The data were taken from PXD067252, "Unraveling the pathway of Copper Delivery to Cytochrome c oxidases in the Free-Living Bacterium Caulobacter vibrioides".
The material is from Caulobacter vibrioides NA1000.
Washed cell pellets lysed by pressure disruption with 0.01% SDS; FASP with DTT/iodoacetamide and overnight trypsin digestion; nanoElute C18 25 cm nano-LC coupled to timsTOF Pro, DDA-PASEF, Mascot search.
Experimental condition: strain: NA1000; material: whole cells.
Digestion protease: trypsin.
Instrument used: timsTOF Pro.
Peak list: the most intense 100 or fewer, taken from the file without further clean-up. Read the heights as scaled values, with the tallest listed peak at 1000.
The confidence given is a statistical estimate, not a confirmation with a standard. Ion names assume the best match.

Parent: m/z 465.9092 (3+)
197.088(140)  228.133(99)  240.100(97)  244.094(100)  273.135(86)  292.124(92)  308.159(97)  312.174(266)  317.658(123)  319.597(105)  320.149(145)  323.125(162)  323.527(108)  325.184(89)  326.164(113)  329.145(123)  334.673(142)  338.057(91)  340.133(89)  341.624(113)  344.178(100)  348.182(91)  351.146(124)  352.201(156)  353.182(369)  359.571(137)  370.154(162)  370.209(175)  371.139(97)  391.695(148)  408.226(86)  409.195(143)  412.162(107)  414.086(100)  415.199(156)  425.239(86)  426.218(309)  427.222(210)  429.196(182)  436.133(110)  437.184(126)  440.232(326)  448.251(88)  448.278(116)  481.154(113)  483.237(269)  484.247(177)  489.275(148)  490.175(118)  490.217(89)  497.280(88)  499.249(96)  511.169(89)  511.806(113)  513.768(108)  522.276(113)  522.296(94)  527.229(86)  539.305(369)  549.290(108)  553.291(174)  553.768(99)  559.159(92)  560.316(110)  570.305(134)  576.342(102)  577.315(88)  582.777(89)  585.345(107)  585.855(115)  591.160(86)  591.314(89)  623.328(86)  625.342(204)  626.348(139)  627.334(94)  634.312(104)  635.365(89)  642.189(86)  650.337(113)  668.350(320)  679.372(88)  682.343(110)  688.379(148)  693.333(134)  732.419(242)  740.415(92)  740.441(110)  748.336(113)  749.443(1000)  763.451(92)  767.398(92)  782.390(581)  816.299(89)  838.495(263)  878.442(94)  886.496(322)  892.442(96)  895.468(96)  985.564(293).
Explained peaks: b2-NH3 240.10, y2 312.17, y5-NH3^2 326.16, y5^2 334.67, b3-H2O 352.20, b3-NH3 353.18, b3 370.21, y6^2 391.70, y3-NH3 409.20, y3 426.22, b4-H2O 483.24, y8^2 513.77, y4-NH3 522.28, y4 539.31, y9^2 570.31, y5-H2O 650.34, y5 668.35, y6 782.39, y7-NH3 878.44, y7 895.47
Likeliest peptide: QQLMINELNHR
Probability: 99%
Other possibilities: n/a
Modifications: none
Chemical formula: C58H98N20O18S
Precursor mass error: -2.2 ppm
Share of listed intensity explained: 28%
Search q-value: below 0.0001
Precursor neutral mass: 1394.706 Da
Stretches of unproven order: H10-R11